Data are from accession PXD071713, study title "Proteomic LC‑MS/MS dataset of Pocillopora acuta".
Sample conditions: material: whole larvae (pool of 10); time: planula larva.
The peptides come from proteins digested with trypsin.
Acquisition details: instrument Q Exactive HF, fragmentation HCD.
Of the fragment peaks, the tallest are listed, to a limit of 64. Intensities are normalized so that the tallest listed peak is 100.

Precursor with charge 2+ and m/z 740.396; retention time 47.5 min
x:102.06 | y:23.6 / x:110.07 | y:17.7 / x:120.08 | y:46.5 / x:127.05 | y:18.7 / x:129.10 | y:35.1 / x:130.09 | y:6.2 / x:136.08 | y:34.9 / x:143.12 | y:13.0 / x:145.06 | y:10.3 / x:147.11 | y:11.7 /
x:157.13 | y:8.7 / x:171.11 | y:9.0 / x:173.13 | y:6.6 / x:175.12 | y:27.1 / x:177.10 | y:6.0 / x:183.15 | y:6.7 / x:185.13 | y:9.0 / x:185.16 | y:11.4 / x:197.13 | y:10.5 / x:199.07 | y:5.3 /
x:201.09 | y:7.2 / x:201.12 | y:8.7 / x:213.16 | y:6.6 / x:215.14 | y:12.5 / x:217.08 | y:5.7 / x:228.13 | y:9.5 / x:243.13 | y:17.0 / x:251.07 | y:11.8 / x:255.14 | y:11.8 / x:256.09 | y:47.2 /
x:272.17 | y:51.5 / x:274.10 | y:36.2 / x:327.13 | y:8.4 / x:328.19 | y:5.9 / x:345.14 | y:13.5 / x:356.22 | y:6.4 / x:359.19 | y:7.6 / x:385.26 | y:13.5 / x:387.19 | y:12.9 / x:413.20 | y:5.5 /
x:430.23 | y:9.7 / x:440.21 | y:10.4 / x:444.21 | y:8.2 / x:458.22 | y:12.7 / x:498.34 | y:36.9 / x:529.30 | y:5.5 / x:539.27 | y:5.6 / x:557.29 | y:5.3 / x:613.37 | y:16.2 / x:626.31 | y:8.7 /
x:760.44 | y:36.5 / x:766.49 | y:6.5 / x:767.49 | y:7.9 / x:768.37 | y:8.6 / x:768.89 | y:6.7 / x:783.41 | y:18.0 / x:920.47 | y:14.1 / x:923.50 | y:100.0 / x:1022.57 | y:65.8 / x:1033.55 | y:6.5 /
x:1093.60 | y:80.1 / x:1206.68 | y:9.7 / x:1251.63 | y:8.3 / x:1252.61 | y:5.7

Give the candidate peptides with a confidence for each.
GSEIAVYFDLIPR
Probability correct: 0.99
Competing matches: nothing close

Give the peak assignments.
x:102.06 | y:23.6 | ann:imm(E) / x:110.07 | y:17.7 | ann:unassigned / x:120.08 | y:46.5 | ann:imm(F) / x:127.05 | y:18.7 | ann:b2-H2O / x:129.10 | y:35.1 | ann:unassigned / x:130.09 | y:6.2 | ann:unassigned / x:136.08 | y:34.9 | ann:imm(Y) / x:143.12 | y:13.0 | ann:int(AV-CO) / x:145.06 | y:10.3 | ann:b2 / x:147.11 | y:11.7 | ann:unassigned /
x:157.13 | y:8.7 | ann:int(IA-CO) / x:171.11 | y:9.0 | ann:int(AV) / x:173.13 | y:6.6 | ann:unassigned / x:175.12 | y:27.1 | ann:y1 / x:177.10 | y:6.0 | ann:unassigned / x:183.15 | y:6.7 | ann:unassigned / x:185.13 | y:9.0 | ann:int(IA) / x:185.16 | y:11.4 | ann:unassigned / x:197.13 | y:10.5 | ann:unassigned / x:199.07 | y:5.3 | ann:int(SE-H2O) /
x:201.09 | y:7.2 | ann:unassigned / x:201.12 | y:8.7 | ann:unassigned / x:213.16 | y:6.6 | ann:unassigned / x:215.14 | y:12.5 | ann:int(EI-CO) / x:217.08 | y:5.7 | ann:int(SE) / x:228.13 | y:9.5 | ann:unassigned / x:243.13 | y:17.0 | ann:int(EI) / x:251.07 | y:11.8 | ann:unassigned / x:255.14 | y:11.8 | ann:y2-NH3 / x:256.09 | y:47.2 | ann:b3-H2O /
x:272.17 | y:51.5 | ann:y2 / x:274.10 | y:36.2 | ann:b3 / x:327.13 | y:8.4 | ann:unassigned / x:328.19 | y:5.9 | ann:unassigned / x:345.14 | y:13.5 | ann:unassigned / x:356.22 | y:6.4 | ann:unassigned / x:359.19 | y:7.6 | ann:a4 / x:385.26 | y:13.5 | ann:y3 / x:387.19 | y:12.9 | ann:b4 / x:413.20 | y:5.5 | ann:unassigned /
x:430.23 | y:9.7 | ann:a5 / x:440.21 | y:10.4 | ann:b5-H2O / x:444.21 | y:8.2 | ann:unassigned / x:458.22 | y:12.7 | ann:b5 / x:498.34 | y:36.9 | ann:y4 / x:529.30 | y:5.5 | ann:a6 / x:539.27 | y:5.6 | ann:unassigned / x:557.29 | y:5.3 | ann:b6 / x:613.37 | y:16.2 | ann:y5 / x:626.31 | y:8.7 | ann:unassigned /
x:760.44 | y:36.5 | ann:y6 / x:766.49 | y:6.5 | ann:unassigned / x:767.49 | y:7.9 | ann:unassigned / x:768.37 | y:8.6 | ann:unassigned / x:768.89 | y:6.7 | ann:unassigned / x:783.41 | y:18.0 | ann:unassigned / x:920.47 | y:14.1 | ann:unassigned / x:923.50 | y:100.0 | ann:y7 / x:1022.57 | y:65.8 | ann:y8 / x:1033.55 | y:6.5 | ann:unassigned /
x:1093.60 | y:80.1 | ann:y9 / x:1206.68 | y:9.7 | ann:y10 / x:1251.63 | y:8.3 | ann:unassigned / x:1252.61 | y:5.7 | ann:unassigned